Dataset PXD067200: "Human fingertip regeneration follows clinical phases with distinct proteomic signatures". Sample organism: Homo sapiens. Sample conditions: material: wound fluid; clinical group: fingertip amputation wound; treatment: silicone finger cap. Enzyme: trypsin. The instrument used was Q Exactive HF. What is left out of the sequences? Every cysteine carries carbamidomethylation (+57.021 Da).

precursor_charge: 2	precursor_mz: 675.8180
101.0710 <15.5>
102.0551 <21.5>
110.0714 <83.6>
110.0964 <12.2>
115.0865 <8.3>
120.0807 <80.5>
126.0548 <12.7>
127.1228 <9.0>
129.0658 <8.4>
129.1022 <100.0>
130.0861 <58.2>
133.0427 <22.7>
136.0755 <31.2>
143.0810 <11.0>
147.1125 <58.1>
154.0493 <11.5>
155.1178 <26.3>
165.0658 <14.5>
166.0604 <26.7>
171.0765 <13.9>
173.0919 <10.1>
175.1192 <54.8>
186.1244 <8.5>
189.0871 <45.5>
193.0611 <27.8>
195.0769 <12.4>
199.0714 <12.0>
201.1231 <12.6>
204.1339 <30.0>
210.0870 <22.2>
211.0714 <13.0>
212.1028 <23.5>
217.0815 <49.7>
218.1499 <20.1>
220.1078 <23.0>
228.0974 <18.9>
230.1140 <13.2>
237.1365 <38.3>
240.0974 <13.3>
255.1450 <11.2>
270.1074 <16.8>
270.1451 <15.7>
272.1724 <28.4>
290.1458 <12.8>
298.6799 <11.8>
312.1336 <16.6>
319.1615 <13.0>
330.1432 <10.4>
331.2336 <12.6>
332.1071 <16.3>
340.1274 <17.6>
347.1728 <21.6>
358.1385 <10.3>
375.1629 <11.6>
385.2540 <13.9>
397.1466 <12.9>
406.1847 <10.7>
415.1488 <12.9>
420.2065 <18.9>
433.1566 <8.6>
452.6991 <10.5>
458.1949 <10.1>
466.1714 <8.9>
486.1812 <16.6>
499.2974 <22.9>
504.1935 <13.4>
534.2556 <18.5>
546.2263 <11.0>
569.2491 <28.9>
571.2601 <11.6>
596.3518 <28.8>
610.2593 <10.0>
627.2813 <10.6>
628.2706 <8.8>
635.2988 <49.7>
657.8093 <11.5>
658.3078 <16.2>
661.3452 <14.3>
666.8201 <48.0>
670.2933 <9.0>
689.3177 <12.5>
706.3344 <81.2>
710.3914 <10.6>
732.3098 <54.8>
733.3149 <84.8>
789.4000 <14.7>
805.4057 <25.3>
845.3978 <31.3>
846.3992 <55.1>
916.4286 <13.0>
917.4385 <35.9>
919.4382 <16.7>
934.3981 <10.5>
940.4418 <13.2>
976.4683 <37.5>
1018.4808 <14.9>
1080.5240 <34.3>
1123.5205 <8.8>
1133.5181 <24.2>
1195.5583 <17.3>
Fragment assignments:
m/z 147.11: y1 +K
m/z 204.13: y2 +G
m/z 319.16: y3 +D
m/z 420.21: y4 +T
m/z 534.26: y5 +N
m/z 635.30: y6 +T
m/z 706.33: y7 +A
m/z 805.41: y8 +V
m/z 919.44: y9 +N
m/z 976.47: y10 +G
m/z 1123.52: y11 +F
m/z 171.08: b1 +[+42.0106]-Q
m/z 228.10: b2 +G
m/z 375.16: b3 +F
m/z 546.23: b5 +GN
m/z 129.10: y1-H2O
m/z 130.09: y1-NH3
m/z 186.12: y2-H2O
m/z 689.32: y7-NH3
m/z 210.09: b2-H2O
m/z 211.07: b2-NH3
m/z 358.14: b3-NH3
m/z 627.28: b6-H2O
m/z 628.27: b6-NH3
m/z 143.08: a1
m/z 347.17: a3
m/z 666.82: precursor-H2O++
m/z 101.07: Q immonium
m/z 120.08: F immonium
Call: [+42.0106]-QGFGNVATNTDGK, likely, 70%
Observed mass: 1349.621 Da